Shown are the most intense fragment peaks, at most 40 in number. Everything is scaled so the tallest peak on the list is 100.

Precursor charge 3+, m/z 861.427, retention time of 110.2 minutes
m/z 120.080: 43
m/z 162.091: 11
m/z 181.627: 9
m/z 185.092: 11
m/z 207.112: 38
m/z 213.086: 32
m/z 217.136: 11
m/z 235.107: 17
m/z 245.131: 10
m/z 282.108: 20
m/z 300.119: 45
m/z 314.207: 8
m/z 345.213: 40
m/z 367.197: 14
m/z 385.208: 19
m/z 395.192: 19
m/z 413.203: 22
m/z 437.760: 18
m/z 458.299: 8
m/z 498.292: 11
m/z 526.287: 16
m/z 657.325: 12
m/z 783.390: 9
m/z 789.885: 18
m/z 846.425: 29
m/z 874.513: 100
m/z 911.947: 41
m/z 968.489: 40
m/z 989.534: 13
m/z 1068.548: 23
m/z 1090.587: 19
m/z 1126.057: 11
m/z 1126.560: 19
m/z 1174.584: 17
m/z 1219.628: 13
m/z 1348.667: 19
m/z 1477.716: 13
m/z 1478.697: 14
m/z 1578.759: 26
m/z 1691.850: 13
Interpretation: FSPDSILMLTEEETDPYRIPTK
How sure: 99%
Mods: none | Calculated mass: 2581.2622 Da | Matched intensity: 89% | Measured neutral mass: 2581.259 Da | Residues whose order the peaks leave open: F1-S2, S5-I6, P16-R18, P20-K22
What each peak is: 120.080 immonium F | 185.092 internal-SP | 207.112 a2 | 213.086 internal-PD | 217.136 internal-LM-CO | 235.107 b2 | 245.131 internal-LM | 282.108 internal-SPD-H2O | 300.119 internal-SPD | 314.207 internal-SIL | 345.213 y3 | 413.203 internal-PDSI | 437.760 y7++ | 458.299 y4 | 526.287 internal-PDSIL | 657.325 internal-PDSILM | 783.390 y20+++ | 789.885 y13++ | 846.425 y14++ | 874.513 y7 | 911.947 y15++ | 968.489 y16++ | 989.534 y8 | 1068.548 y18++ | 1090.587 y9 | 1126.057 y19++ | 1126.560 y19++ iso1 | 1174.584 y20++ | 1219.628 y10 | 1348.667 y11 | 1477.716 y12 | 1578.759 y13 | 1691.850 y14

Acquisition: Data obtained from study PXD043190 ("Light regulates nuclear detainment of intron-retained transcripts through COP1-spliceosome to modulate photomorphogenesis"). The material is from Arabidopsis thaliana. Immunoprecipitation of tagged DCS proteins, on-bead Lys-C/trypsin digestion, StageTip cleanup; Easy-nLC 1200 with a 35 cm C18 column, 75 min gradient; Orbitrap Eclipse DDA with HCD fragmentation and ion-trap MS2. Protease for the digest: trypsin. MS2 fragmentation method: HCD.